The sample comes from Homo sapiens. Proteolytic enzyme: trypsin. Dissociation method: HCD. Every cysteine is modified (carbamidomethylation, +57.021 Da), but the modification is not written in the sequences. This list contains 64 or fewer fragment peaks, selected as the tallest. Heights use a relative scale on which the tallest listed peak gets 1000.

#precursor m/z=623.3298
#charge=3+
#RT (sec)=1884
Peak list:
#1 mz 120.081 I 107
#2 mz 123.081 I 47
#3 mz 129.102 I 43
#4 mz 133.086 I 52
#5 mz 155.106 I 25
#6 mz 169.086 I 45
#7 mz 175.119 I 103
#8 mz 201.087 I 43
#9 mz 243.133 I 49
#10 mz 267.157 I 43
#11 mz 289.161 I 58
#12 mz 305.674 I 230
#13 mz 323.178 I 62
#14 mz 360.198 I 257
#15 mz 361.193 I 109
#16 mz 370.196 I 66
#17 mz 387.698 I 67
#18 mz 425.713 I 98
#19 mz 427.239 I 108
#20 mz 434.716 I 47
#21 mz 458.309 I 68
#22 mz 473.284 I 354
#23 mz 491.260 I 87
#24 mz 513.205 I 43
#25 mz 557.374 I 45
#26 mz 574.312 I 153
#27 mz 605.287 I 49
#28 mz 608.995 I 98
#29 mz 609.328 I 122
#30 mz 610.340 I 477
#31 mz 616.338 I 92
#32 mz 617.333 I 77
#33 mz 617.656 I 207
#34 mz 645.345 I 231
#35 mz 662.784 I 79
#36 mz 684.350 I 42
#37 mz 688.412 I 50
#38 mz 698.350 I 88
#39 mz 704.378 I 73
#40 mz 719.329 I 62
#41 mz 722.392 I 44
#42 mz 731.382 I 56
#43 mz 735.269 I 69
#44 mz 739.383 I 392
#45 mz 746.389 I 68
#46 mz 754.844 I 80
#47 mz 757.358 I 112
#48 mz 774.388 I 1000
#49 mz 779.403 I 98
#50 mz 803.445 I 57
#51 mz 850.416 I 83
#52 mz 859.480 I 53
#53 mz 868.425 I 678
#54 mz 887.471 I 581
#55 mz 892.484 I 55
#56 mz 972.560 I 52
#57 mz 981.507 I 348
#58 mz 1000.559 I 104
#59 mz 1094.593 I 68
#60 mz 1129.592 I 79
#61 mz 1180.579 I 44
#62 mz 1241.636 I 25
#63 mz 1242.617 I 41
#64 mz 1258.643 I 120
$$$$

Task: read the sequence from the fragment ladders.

The uncharged mass of the precursor at m/z 623.3298 (3+) is 1866.968 Da.

Series: y; read from: C-terminus; start: water plus a proton (19.018):
y1 175.119: +156.101 = R
y2 289.161: +114.042 = N
y3 360.198: +71.037 = A
y4 473.284: +113.086 = L/I
y5 610.340: +137.056 = H
y6 739.383: +129.043 = E
y7 868.425: +129.042 = E
y8 981.507: +113.082 = L/I
y9 1094.593: +113.086 = L/I
Spacing between the final y ion and MH+: 773.38 = unidentified residues

b series, N-terminal residue first, counted from a proton (1.007):
b? 427.239: +426.232 = unidentified residues
b? 574.312: +147.073 = F
b? 645.345: +71.033 = A
b? 774.388: +129.043 = E
b? 887.471: +113.083 = L/I
b? 1000.559: +113.088 = L/I
b? 1129.592: +129.033 = E
b? 1258.643: +129.051 = E

Combined: <426.232>FAELLEEHLANR. These steps give only the mass of each gap. Each L may be isoleucine.

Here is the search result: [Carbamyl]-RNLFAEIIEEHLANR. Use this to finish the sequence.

The gap of 426.232 is [Carbamyl]-RNL, calculated 426.234.
Calculated mass 1866.970 Da; observed 1866.968 Da.

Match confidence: confident
Fragment ions: 774.388 [b6], 868.425 [y7], 887.471 [b7], 610.340 [y5], 739.383 [y6], 473.284 [y4], 981.507 [y8], 360.198 [y3], 645.345 [b5], 305.674 [y5++], 617.656 [precursor-NH3+++], 574.312 [b4], 1258.643 [b10], 757.358 [b6-NH3], 361.193 [y6-H2O++], 427.239 [b3], 120.081 [immonium F], 1000.559 [b8], 175.119 [y1], 425.713 [y7-H2O++], 698.350 [b11++], 491.260 [y8++], 850.416 [y7-H2O], 1129.592 [b9], 617.333 [precursor-H2O+++], 746.389 [b12-NH3++], 1094.593 [y9], 387.698 [b6++], 370.196 [y6++], 323.178 [b5++], 289.161 [y2], 859.480 [a7], 972.560 [a8], 243.133 [int. EI], 434.716 [y7++], 201.087 [int. AE]